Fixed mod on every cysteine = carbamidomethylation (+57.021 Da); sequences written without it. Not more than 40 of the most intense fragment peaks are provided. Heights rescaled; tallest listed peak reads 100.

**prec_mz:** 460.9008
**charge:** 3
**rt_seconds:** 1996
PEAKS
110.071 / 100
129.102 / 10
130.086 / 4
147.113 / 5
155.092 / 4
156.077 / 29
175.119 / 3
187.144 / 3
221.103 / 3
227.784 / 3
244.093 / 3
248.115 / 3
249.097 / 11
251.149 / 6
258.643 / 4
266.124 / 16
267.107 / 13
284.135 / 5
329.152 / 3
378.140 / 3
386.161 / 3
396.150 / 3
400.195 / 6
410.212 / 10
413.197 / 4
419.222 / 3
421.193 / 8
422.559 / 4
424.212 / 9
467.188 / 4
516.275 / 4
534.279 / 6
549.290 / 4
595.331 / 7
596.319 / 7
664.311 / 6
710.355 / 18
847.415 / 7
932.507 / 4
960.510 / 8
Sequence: DQRPVNHLHQH
Assignment confidence: confident, 99%
PTMs: none; Chemical formula: C58H89N23O17; Mass error: -0.1 ppm; Matched intensity: 71%; Bonds covered: 9 of 10; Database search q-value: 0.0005; Protein match: Rho GTPase-activating protein 21 (Arhgap21, Q6DFV3); Location: 642-652; Residues the ladder does not order: P4-V5
Peak annotations: [(110.071, "H immonium"), (156.077, "y1"), (710.355, "b6"), (266.124, "y2-H2O"), (267.107, "y2-NH3"), (424.212, "b7++"), (960.510, "b8"), (421.193, "y3"), (847.415, "b7"), (596.319, "b5"), (400.195, "b3"), (534.279, "y4"), (251.149, "int(HL)"), (284.135, "y2"), (932.507, "a8"), (422.559, "y10+++"), (549.290, "b9++"), (244.093, "b2")]

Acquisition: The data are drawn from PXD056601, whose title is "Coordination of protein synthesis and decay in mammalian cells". Organism(s): Mus musculus. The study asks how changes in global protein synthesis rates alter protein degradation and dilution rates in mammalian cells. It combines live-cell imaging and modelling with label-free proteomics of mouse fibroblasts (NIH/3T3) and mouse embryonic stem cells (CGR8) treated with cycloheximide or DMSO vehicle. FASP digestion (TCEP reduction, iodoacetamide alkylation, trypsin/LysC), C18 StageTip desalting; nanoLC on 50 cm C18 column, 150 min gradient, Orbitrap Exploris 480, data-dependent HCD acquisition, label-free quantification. Protein cleavage by trypsin. Mass spectrometer Orbitrap Exploris 480, fragmentation HCD.